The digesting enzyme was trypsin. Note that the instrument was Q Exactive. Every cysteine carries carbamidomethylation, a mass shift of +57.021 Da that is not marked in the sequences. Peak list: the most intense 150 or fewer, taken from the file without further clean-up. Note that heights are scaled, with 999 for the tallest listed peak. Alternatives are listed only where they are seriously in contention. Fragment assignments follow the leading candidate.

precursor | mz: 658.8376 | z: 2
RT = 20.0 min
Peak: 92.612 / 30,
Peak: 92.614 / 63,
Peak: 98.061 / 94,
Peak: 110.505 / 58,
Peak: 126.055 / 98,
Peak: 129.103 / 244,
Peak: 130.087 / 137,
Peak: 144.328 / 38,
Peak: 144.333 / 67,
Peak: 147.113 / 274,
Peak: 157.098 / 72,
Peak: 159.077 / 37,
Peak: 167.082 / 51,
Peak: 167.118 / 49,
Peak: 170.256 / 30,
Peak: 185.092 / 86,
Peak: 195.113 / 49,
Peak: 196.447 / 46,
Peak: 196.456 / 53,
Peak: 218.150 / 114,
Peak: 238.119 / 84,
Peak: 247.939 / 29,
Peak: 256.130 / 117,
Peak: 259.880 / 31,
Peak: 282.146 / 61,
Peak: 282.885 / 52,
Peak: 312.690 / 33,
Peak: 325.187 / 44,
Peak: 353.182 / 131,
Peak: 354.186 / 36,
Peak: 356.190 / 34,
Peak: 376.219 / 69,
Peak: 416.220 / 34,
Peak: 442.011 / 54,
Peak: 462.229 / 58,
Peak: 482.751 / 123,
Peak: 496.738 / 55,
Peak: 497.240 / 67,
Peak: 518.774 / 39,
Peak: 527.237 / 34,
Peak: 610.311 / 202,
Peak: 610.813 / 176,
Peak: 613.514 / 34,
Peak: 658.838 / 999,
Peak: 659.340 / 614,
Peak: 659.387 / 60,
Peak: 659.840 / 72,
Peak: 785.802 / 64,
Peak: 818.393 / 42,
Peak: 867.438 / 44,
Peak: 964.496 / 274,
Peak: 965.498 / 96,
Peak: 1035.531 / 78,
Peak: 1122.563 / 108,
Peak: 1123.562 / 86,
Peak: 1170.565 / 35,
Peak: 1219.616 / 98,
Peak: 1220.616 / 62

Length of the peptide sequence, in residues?
Number of residues: 14.

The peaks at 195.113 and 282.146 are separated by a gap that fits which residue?
The observed gap, 87.033, agrees with the residue mass of serine (S), 87.032.

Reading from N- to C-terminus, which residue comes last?
Lysine (K)

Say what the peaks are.
- y1 +K, 147.113
- y2 +A, 218.150
- y4 +SA, 376.219
- y9, 867.438
- y10 +P, 964.496
- y10^2, 482.751
- y11 +A, 1035.531
- y12 +S, 1122.563
- y13 +P, 1219.616
- y13^2, 610.311
- b2 +PP, 195.113
- b3 +S, 282.146
- b4 +A, 353.182
- b13, 1170.565
- y1-H2O, 129.103
- y1-NH3, 130.087
- a2, 167.118
- a4, 325.187
- parent^2, 658.838
- internal PS-CO, 157.098
- internal SA, 159.077
- internal PS-H2O, 167.082
- internal PS, 185.092
- internal PSA-H2O, 238.119
- internal PSA, 256.130
- b4 13C, 354.186
- y13^2 13C, 610.813
- parent^2 13C, 659.340
- parent^2 13C2, 659.840
- y10 13C, 965.498
- y12 13C, 1123.562
- y13 13C, 1220.616

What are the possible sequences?
PPSAPTSTTTSAAK
ID confidence: 0.99
Also possible: none found

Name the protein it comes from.
Coronin (CORO1B, A0A671W8P9), residues 425 to 438.

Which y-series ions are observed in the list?
y1, y2, y4, y9, y10, y11, y12 and y13.